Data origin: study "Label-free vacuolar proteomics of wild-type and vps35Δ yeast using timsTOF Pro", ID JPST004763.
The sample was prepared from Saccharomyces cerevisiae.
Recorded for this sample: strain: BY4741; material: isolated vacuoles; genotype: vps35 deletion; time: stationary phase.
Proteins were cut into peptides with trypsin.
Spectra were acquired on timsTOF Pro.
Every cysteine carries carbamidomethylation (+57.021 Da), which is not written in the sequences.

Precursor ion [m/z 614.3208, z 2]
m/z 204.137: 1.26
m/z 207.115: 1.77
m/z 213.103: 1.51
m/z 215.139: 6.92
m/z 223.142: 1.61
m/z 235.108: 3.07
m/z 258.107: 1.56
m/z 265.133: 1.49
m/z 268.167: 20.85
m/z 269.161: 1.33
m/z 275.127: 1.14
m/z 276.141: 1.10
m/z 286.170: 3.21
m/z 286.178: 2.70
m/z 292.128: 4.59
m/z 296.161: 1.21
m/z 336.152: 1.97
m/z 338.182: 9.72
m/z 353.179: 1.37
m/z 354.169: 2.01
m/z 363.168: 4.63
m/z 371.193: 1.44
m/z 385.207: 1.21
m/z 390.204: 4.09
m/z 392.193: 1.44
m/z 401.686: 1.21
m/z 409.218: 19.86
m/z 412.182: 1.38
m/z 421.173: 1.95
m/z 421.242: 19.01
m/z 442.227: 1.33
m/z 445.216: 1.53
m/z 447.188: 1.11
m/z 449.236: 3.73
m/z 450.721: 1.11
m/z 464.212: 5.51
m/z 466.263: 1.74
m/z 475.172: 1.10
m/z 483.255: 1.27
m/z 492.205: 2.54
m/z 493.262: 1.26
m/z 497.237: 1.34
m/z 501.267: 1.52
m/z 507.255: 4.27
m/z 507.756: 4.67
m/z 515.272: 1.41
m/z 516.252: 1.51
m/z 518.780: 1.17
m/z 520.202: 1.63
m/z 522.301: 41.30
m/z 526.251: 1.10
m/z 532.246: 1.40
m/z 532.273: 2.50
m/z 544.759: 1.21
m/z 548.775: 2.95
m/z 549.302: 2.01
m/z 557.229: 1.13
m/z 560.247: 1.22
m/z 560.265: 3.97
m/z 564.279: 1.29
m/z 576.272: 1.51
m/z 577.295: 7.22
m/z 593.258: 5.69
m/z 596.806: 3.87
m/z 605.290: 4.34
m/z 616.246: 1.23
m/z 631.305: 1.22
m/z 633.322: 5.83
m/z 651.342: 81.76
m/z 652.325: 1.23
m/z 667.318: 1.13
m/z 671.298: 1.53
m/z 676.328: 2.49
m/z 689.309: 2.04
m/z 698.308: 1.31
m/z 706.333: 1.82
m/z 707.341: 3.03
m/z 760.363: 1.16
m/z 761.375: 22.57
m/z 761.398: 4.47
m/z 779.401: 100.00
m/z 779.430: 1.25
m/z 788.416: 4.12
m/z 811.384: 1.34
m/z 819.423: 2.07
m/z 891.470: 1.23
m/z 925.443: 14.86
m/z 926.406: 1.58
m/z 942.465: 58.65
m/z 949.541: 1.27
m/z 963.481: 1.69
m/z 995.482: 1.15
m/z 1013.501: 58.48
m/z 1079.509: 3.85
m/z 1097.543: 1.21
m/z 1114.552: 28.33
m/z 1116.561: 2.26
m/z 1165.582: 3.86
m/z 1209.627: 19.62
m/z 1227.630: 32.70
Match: LTAYQELAYR
Match probability: 99%
Monoisotopic mass: 1226.6295 Da | Precursor error: -2.0 ppm | Cleavages seen: 8 of 9 | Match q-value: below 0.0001 | Taxon: Saccharomyces cerevisiae | Neutral mass: 1226.627 Da | Residues whose order the peaks leave open: Y9-R10
Matched peaks: y2 338.18; y3 409.22; y4 522.30; y5 651.34; y6 779.40; y6²⁺ 390.20; y7 942.47; y8 1013.50; y8²⁺ 507.26; y9 1114.55; b2 215.14; b3 286.18; b4 449.24; b5 577.30; b6 706.33; b7 819.42; y3-NH3 392.19; y6-H2O 761.40; y7-NH3 925.44; y8-H2O 995.48; y9-H2O²⁺ 548.78; b3-H2O 268.17; b5-NH3 560.27; b6-NH3 689.31; a4 421.24; a5 549.30; precursor 1227.63; AY internal 235.11; QE internal 258.11; YQ internal 292.13; TAY internal 336.15; QEL-H2O internal 353.18; QEL internal 371.19; YQE internal 421.17; QELA internal 442.23; TAYQ internal 464.21; AYQE internal 492.21; y8²⁺ M+1 507.76